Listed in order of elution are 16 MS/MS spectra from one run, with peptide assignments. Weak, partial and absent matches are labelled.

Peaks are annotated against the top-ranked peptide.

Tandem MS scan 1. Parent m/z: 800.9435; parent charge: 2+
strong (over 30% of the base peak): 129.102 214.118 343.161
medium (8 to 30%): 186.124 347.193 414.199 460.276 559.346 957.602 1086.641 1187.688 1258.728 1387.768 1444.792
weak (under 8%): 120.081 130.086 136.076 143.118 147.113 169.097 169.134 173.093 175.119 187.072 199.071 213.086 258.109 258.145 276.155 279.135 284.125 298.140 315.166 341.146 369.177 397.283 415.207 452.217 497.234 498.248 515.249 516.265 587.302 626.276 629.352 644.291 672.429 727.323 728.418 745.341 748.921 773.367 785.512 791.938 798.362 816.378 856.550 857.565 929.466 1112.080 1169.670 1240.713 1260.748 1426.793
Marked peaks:
129.102: a1+
130.086: y1-NH3+
147.113: y1+
173.093: internal AT
186.124: a2+
187.072: internal GE
214.118: b2+
258.109: internal GEA
258.145: y2-H2O+
276.155: y2+
315.166: a3+
343.161: b3+
347.193: y3+
397.283: internal ALIV
414.199: b4+
460.276: y4+
497.234: b5-H2O+
515.249: b5+
559.346: y5+
626.276: b6-H2O+
644.291: b6+
672.429: y6+
727.323: b7-H2O+
745.341: b7+
785.512: y7+
791.938: parent-H2O++
798.362: b8-H2O+
816.378: b8+
856.550: y8+
929.466: b9+
957.602: y9+
1086.641: y10+
1169.670: y11-H2O+
1187.688: y11+
1240.713: y12-H2O+
1258.728: y12+
1387.768: y13+
1444.792: y14+
Top hit: [Carbamidomethyl]-VGEATETALIVLAEK
Confidence: 85%
Molecular formula: C70H121N17O25
Calculated monoisotopic mass: 1599.8720 Da
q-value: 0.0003

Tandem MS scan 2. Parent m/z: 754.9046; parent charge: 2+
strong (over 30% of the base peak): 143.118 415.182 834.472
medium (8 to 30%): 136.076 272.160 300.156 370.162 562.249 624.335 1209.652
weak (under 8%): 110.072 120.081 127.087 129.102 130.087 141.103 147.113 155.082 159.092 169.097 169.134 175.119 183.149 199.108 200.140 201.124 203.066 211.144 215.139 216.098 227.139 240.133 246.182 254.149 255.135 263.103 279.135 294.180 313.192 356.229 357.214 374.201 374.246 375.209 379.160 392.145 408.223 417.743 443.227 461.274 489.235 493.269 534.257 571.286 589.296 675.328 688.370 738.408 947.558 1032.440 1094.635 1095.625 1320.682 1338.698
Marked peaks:
120.081: imm(F)
129.102: y1-H2O+
130.087: y1-NH3+
136.076: imm(Y)
143.118: a1+
147.113: y1+
183.149: internal LP-CO
211.144: internal LP
216.098: internal SQ
246.182: y2+
263.103: internal DF
272.160: a2+
300.156: b2+
356.229: y3-H2O+
357.214: y3-NH3+
379.160: internal YSQ
392.145: internal EDF
415.182: b3+
417.743: y7++
461.274: y4+
534.257: a4+
562.249: b4+
589.296: internal PIYSQ
624.335: y5+
675.328: b5+
688.370: internal PIYSQV
834.472: y7+
947.558: y8+
1094.635: y9+
1209.652: y10+
1320.682: y11-H2O+
1338.698: y11+
Top hit: [Carbamidomethyl]-IEDFLPIYSQVK
Confidence: 85%
Molecular formula: C71H109N15O21
Calculated monoisotopic mass: 1507.7922 Da
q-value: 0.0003

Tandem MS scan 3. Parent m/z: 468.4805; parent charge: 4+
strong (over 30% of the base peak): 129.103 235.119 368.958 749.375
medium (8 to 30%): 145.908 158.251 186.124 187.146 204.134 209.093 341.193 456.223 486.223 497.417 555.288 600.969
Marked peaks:
129.103: y1-H2O+
186.124: y2-H2O+
204.134: y2+
456.223: y4+
Top hit: KLQDEIDTVNEEHN[Deamidated]GK via the M+1 peak
Confidence: 55%

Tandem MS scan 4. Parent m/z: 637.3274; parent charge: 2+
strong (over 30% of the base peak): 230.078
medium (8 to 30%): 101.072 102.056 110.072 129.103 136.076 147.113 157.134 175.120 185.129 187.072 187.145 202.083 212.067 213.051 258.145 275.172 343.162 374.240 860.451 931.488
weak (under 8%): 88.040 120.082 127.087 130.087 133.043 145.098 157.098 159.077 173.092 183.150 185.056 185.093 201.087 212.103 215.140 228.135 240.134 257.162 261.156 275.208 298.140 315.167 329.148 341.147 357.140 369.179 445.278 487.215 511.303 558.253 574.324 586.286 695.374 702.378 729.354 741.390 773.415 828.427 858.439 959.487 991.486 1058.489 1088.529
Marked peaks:
88.040: imm(D)
102.056: imm(E)
120.082: imm(F)
129.103: y1-H2O+
130.087: y1-NH3+
136.076: imm(Y)
147.113: y1+
157.134: a2+
185.129: b2+
275.208: y2+
695.374: y6+
858.439: y7+
959.487: y8+
1088.529: y9+
Top hit: LAETYAFSDKK via the M+1 peak
Confidence: 90%
Molecular formula: C58H89N13O19
Calculated monoisotopic mass: 1271.6398 Da
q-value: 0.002

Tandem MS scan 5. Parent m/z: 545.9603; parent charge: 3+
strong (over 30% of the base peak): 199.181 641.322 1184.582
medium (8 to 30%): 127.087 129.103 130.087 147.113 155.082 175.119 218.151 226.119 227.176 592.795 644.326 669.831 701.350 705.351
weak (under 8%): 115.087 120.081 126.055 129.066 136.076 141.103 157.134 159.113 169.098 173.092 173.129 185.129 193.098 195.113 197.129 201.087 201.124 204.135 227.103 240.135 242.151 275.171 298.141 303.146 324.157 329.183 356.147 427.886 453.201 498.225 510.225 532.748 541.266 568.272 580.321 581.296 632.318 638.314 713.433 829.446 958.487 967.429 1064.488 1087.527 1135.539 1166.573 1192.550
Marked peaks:
127.087: internal GP-CO
129.066: internal AG
129.103: y1-H2O+
130.087: y1-NH3+
141.103: internal PA-CO
147.113: y1+
155.082: internal GP
157.134: internal IA-CO
169.098: internal PA
173.092: internal EA-CO
185.129: internal IA
195.113: internal PP
199.181: a2+
201.087: internal EA
201.124: y2-NH3+
218.151: y2+
226.119: internal AGP
227.103: internal PE
227.176: b2+
242.151: internal IAG
324.157: internal PPE
329.183: y3-H2O+
356.147: internal PEE
453.201: internal PPEE
581.296: internal PPEEK
592.795: y10++
632.318: y11-H2O++
641.322: y11++
669.831: y12++
701.350: y6+
705.351: y13++
829.446: y7+
958.487: y8+
1087.527: y9+
1166.573: y10-H2O+
1184.582: y10+
Top hit: LIAGPPEEKPAE[Carbamidomethyl]EAK
Confidence: 50%
Not ruled out: LIAGPPEEK[Carbamidomethyl]PAEEAK, 10%; LIAGPPEEKPAEE[Carbamidomethyl]AK, 5%

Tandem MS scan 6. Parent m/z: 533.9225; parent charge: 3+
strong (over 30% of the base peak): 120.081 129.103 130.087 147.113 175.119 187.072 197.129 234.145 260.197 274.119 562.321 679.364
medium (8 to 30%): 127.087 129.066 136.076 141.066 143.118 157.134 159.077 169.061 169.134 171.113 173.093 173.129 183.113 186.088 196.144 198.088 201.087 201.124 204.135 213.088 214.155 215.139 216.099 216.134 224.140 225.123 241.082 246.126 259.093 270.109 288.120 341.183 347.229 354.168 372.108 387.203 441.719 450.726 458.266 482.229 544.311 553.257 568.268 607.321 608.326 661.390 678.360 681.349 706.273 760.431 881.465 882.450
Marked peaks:
129.103: y1-H2O+
130.087: y1-NH3+
147.113: y1+
214.155: a2+
216.134: y2-H2O+
224.140: b2-H2O+
225.123: b2-NH3+
234.145: y2+
270.109: internal AES-H2O
288.120: internal AES
347.229: y3+
458.266: y4-NH3+
544.311: y5-H2O+
562.321: y5+
661.390: y6+
Top hit: QLEEAESQVSQLSK with an aluminium ion in place of three protons (+23.958 Da); the site is not settled
Confidence: 40%

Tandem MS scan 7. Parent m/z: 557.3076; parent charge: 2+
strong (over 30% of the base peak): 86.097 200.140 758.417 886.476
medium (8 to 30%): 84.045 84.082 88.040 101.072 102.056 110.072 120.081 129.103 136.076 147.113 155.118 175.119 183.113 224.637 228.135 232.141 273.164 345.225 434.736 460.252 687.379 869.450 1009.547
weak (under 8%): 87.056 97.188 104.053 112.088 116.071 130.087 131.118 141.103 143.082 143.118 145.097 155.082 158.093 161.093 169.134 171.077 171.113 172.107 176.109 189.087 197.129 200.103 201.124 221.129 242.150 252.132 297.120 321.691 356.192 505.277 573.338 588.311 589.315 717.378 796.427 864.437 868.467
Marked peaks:
84.045: imm(Q-NH3)
86.097: imm(L/I)
87.056: a1+
88.040: imm(D)
101.072: imm(Q)
112.088: imm(R-NH3)
143.118: internal IG-CO
158.093: y1-NH3+
171.113: internal IG
172.107: internal QA-CO
175.119: y1+
200.103: internal QA
200.140: a2+
228.135: b2+
232.141: y2+
242.150: internal IQ
345.225: y3+
356.192: b3+
434.736: y8-H2O++
460.252: y4+
573.338: y5+
687.379: y6+
758.417: y7+
868.467: y8-H2O+
869.450: y8-NH3+
886.476: y8+
Top hit: NIQANLDIGR
Confidence: 99%
Molecular formula: C46H80N16O16
Calculated monoisotopic mass: 1112.5938 Da
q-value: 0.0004

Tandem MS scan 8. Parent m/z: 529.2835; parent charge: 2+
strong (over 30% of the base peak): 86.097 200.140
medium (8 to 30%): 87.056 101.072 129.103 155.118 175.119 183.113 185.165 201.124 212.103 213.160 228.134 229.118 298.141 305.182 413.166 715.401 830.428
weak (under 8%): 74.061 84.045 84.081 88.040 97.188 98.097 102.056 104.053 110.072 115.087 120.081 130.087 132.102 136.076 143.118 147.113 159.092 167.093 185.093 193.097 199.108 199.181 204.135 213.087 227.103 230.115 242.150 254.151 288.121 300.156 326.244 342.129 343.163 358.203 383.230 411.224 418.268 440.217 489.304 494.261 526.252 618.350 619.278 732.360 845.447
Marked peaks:
74.061: imm(T)
84.045: imm(E-H2O)
84.081: imm(K-NH3)
86.097: imm(L/I)
87.056: a1+
88.040: imm(D)
102.056: imm(E)
129.103: y1-H2O+
130.087: y1-NH3+
147.113: y1+
185.093: internal DP-CO
199.108: internal PE-CO
200.140: a2+
201.124: internal LD-CO
204.135: y2+
213.087: internal DP
227.103: internal PE
228.134: b2+
229.118: internal LD
298.141: internal PEA
305.182: y3+
342.129: internal DPE
343.163: b3+
358.203: y7++
411.224: internal PEAL
413.166: internal DPEA
418.268: y4+
440.217: b4+
489.304: y5+
618.350: y6+
715.401: y7+
830.428: y8+
Top hit: [Carbamidomethyl]-GLDPEALTGK
Confidence: 70%

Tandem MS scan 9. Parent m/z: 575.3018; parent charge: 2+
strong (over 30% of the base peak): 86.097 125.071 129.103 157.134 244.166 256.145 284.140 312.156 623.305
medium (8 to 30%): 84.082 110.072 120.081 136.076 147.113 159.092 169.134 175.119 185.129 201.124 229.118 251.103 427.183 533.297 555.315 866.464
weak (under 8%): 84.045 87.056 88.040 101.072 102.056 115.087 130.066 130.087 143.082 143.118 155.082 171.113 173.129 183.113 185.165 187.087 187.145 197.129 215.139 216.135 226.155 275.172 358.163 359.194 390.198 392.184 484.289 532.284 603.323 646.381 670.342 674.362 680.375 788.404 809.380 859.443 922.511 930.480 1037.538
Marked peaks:
84.082: imm(K-NH3)
88.040: imm(D)
129.103: y1-H2O+
130.087: y1-NH3+
147.113: y1+
159.092: imm(W)
226.155: y2-H2O+
244.166: y2+
256.145: a2+
284.140: b2+
312.156: internal PVD
359.194: y3+
427.183: internal DPVD
555.315: y5+
623.305: internal PVDPVD
670.342: y6+
866.464: y8+
Top hit: PWPVDPVDPK
Confidence: 99%
Molecular formula: C55H80N12O15
Calculated monoisotopic mass: 1148.5866 Da
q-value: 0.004

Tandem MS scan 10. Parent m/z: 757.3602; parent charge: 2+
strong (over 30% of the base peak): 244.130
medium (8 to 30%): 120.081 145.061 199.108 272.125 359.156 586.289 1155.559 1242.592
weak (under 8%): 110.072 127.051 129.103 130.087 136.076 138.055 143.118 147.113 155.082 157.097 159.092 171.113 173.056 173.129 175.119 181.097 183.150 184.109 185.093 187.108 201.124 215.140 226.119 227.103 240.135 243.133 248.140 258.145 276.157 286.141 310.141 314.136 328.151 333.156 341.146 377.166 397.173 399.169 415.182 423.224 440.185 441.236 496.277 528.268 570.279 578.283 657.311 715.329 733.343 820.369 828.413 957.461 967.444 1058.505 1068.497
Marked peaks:
120.081: imm(F)
129.103: y1-H2O+
130.087: y1-NH3+
136.076: imm(Y)
145.061: a1+
147.113: y1+
157.097: internal SP-CO
171.113: internal PT-CO
173.056: b1+
181.097: internal PT-H2O
185.093: internal SP
187.108: internal VS
199.108: internal PT
215.140: internal EL-CO
243.133: internal EL
244.130: a2+
258.145: y2-H2O+
272.125: b2+
276.157: y2+
286.141: internal SPT
310.141: internal PTE-H2O
328.151: internal PTE
341.146: b3-H2O+
359.156: b3+
415.182: internal SPTE
423.224: y3+
440.185: internal EYF
441.236: internal PTEL
570.279: internal PTELE
578.283: y9++
586.289: y4+
715.329: y5+
733.343: internal PTELEY
828.413: y6+
957.461: y7+
1058.505: y8+
1155.559: y9+
1242.592: y10+
Top hit: [Carbamidomethyl]-DVSPTELEYFEK
Confidence: 85%
Molecular formula: C68H100N14O25
Calculated monoisotopic mass: 1512.6984 Da
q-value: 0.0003

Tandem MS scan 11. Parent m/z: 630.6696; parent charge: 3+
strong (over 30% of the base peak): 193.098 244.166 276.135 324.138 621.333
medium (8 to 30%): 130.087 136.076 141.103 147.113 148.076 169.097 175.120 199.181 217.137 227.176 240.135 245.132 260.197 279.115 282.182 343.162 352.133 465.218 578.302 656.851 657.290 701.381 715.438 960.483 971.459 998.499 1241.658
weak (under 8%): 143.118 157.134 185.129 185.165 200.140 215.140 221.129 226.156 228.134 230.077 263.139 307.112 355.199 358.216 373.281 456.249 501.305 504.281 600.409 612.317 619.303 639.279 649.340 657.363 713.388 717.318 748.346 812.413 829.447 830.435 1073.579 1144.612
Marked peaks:
130.087: y1-NH3+
136.076: imm(Y)
141.103: internal AP-CO
147.113: y1+
157.134: internal LA-CO
169.097: internal AP
185.129: internal LA
193.098: a1+
199.181: internal IL-CO
217.137: internal MI-CO
226.156: y2-H2O+
227.176: internal IL
240.135: internal APA
244.166: y2+
245.132: internal MI
282.182: internal LAP
324.138: a2+
352.133: b2+
355.199: y3-H2O+
358.216: internal MIL
465.218: b3+
501.305: y4+
578.302: b4+
612.317: internal PAIMQA
621.333: y11++
649.340: b5+
656.851: y12++
701.381: y6+
713.388: y13++
812.413: y7-NH3+
829.447: y7+
960.483: y8+
1144.612: y10+
1241.658: y11+
Top hit: [Carbamidomethyl]-YMILAPAIMQAEKEPK
Confidence: 70%

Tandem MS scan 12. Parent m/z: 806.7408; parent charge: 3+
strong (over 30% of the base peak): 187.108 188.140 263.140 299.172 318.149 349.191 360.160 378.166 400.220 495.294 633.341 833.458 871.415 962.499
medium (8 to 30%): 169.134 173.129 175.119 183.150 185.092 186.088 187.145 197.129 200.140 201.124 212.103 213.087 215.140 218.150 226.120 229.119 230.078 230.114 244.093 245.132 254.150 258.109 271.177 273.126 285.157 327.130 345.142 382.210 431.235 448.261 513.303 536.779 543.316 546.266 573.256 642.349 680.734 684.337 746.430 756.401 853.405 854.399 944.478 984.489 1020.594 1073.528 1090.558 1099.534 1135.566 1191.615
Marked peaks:
186.088: internal GQ
187.145: internal TI-CO
197.129: internal TI-H2O
200.140: y2-H2O+
201.124: y2-NH3+
212.103: internal QT-H2O
215.140: internal TI
218.150: y2+
229.119: internal DL
230.078: internal ND
230.114: internal QT
244.093: internal EN
258.109: internal QE
271.177: a2+
285.157: internal GQV
299.172: b2+
327.130: internal DQT-H2O
345.142: internal DQT
349.191: y3+
382.210: b3-H2O+
400.220: b3+
431.235: y4-NH3+
448.261: y4+
495.294: b4-H2O+
513.303: b4+
536.779: y10-H2O++
633.341: y6+
642.349: b5+
746.430: y7+
756.401: b6+
833.458: y8+
853.405: b7-H2O+
854.399: b7-NH3+
871.415: b7+
944.478: y9-H2O+
962.499: y9+
984.489: b8+
1073.528: y10-NH3+
1090.558: y10+
1099.534: b9+
1191.615: y11+
Top hit: [Carbamidomethyl]-IQTIENDLDQTQESLGQVMAK
Confidence: 75%

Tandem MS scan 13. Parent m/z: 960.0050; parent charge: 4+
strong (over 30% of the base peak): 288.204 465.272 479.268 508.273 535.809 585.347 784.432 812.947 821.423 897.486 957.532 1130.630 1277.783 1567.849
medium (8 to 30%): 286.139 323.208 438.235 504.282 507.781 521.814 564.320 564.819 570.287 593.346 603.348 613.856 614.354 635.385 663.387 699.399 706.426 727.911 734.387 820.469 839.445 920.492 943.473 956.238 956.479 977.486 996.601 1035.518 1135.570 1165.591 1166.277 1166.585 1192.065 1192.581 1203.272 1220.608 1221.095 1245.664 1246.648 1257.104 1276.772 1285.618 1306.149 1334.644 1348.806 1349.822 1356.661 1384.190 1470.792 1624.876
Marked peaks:
286.139: internal VEG
288.204: y2+
323.208: internal PPK
438.235: internal PPKD
479.268: b8++
504.282: y4+
535.809: b9++
585.347: b10++
593.346: b5+
603.348: y5+
699.399: b12++
706.426: b6+
727.911: b13++
734.387: y6+
784.432: y14++
820.469: b7+
821.423: y7+
839.445: y15-H2O++
920.492: y8+
957.532: b8+
1130.630: y10+
1135.570: b19++
1165.591: y30+++
1192.065: y20++
1220.608: y21++
1245.664: y11+
1334.644: y23++
1384.190: y24++
1470.792: y13+
1567.849: y14+
Top hit: TLQHLINHIVVEGEEDE[Carbamidomethyl]QQPPKDPLVSMVTDLR
Confidence: 20%
Not ruled out: TLQHLINHIVVEGE[Carbamidomethyl]EDEQQPPKDPLVSMVTDLR, 20%; TLQHLINHIVVEGEE[Carbamidomethyl]DEQQPPKDPLVSMVTDLR, 20%; TLQHLINHIVVEGEED[Carbamidomethyl]EQQPPKDPLVSMVTDLR, 10%

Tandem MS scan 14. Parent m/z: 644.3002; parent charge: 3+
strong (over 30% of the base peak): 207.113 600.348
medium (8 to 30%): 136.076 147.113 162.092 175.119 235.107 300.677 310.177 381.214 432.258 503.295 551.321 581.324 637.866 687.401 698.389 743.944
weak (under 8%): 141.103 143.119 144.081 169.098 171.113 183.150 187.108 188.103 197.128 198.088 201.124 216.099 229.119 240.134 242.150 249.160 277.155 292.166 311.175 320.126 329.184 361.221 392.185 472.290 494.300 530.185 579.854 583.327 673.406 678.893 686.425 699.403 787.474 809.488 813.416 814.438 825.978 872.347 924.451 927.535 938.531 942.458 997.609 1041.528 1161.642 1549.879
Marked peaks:
136.076: imm(Y)
143.119: internal GL-CO
147.113: y1+
169.098: internal VS-H2O
171.113: internal GL
187.108: internal VS
201.124: internal VE-CO
207.113: a2+
229.119: internal VE
235.107: b2+
242.150: internal GLA
292.166: y2-H2O+
310.177: y2+
320.126: internal DFG
381.214: y3+
494.300: y4+
530.185: b5+
551.321: y5+
698.389: y6+
813.416: y7+
872.347: b9-H2O+
924.451: y8-H2O+
942.458: y8+
1041.528: y9+
Top hit: SFGDVSSSVVEDFGLAYK plus an aluminium ion in place of three protons (+23.958 Da), site not determined
Confidence: 90%

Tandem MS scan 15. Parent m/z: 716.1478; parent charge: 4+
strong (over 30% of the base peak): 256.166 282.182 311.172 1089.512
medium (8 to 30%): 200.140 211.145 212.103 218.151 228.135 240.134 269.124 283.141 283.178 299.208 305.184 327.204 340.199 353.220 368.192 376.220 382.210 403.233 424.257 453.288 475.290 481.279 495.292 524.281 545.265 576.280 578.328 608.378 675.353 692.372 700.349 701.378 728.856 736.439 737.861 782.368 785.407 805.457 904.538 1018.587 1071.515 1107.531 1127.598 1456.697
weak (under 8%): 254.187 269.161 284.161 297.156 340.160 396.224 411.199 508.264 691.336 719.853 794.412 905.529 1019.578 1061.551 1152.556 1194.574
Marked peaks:
240.134: b3+
283.178: a4+
311.172: b4+
424.257: b5+
495.292: b6+
524.281: y10-NH3++
578.328: y17+++
805.457: b10+
Top hit: AAPAIAAAPAYSAASLVRAAPAYSTASLVR via the M+3 peak
Confidence: 30%

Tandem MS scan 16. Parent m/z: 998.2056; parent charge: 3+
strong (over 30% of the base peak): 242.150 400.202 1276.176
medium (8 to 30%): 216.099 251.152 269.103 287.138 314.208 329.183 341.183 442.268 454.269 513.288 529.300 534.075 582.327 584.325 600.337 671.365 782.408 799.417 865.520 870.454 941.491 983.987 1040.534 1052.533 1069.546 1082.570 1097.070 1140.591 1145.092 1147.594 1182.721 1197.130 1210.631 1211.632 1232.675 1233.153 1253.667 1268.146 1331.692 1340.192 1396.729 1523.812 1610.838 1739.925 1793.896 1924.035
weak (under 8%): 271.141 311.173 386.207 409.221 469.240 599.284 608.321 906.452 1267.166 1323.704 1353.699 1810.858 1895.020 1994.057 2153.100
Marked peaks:
216.099: internal QS
242.150: internal IQ
251.152: internal IH
271.141: internal AQA
287.138: internal QSA
311.173: internal IQS-H2O
314.208: b3+
329.183: internal IQS
386.207: internal QSAV
400.202: y3+
409.221: internal SAIH
442.268: b4+
513.288: y4+
529.300: b5+
582.327: b6-H2O+
584.325: y5+
600.337: b6+
671.365: y6+
799.417: y7+
870.454: y8+
941.491: y9+
983.987: y18++
1040.534: y19++
1052.533: y10-NH3+
1069.546: y10+
1097.070: y20++
1140.591: y11+
1147.594: y21++
1182.721: b11+
1197.130: y22++
1253.667: y12+
1267.166: y24-H2O++
1276.176: y24++
1331.692: y25-NH3++
1340.192: y25++
1396.729: y26++
1739.925: b16+
1810.858: y17+
1924.035: b18+
Top hit: SIIQSAVTLLRPEDSELAQAAQSAIHML
Confidence: 99%
Molecular formula: C129H218N36O43S
Calculated monoisotopic mass: 2991.5699 Da
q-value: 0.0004

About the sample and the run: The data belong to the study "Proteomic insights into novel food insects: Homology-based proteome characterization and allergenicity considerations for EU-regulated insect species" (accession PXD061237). Six edible insect species were profiled by nanoflow LC-MS/MS to build homology-based protein databases and detect allergens. The design compares species rather than treatments. Dried whole insects milled to powder; heterogeneous phase digestion with trypsin after TCEP reduction and IAA alkylation; nano-HPLC C18 (short 12 min or long 92 min gradient), Q Exactive DDA top 10. Experimental condition: material: dried whole insect powder. Digestion: trypsin. Data were collected on Q Exactive HF.